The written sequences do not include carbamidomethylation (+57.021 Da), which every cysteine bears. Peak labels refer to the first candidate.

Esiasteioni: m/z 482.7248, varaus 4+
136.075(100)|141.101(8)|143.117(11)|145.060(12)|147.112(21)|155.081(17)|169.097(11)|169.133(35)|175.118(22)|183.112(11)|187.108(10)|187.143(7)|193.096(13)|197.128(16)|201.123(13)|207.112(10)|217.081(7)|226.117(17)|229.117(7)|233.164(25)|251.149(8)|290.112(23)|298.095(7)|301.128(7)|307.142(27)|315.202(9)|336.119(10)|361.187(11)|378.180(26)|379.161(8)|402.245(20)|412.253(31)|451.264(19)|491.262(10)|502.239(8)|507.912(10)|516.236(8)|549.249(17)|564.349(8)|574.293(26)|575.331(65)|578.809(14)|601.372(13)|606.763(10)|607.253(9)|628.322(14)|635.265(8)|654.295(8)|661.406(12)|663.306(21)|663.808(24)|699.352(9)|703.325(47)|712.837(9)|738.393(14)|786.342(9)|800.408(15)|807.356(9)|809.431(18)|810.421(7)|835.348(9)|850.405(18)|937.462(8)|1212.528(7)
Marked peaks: {"y1 +K": 147.112, "y2 +C": 307.142, "y3 +A": 378.180, "y4 +I": 491.262, "y5 +H": 628.322, "y6 +A": 699.352, "y7 +T": 800.408, "y8 +H": 937.462, "y9(2+) +C": 549.249, "y10 +D": 1212.528, "y10(2+)": 606.763, "y11(2+) +L": 663.306, "y12(2+) +V": 712.837, "y13(3+) +P": 507.912, "b3 +N(+0.98)GY": 336.119, "y2-17": 290.112, "y11-18(2+)": 654.295, "a2": 145.060, "imm(Y)": 136.075, "y11(2+) 13C": 663.808}
Best match: N(+0.98)GYAPVLDCHTAHIACK - fairly high, 95%
Theoretical neutral mass: 1926.8717 Da; Precursor error: -0.8 ppm; Matched intensity: 36%; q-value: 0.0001; Order not fixed by the main ion series: N1-Y3

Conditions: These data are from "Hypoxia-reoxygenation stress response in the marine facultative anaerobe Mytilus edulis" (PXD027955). The origin of the sample is Mytilus edulis. Digestive gland mitochondria; Pro-Q Diamond phosphoprotein enrichment; short SDS-PAGE, in-gel reduction, alkylation, trypsin digestion, StageTip cleanup; nano-LC reversed phase ESI-MS/MS on Q Exactive Plus, label-free. Sample details: material: digestive gland mitochondria; extract: phosphoprotein enrichment; treatment: normoxic control. Proteins were subjected to digestion with trypsin.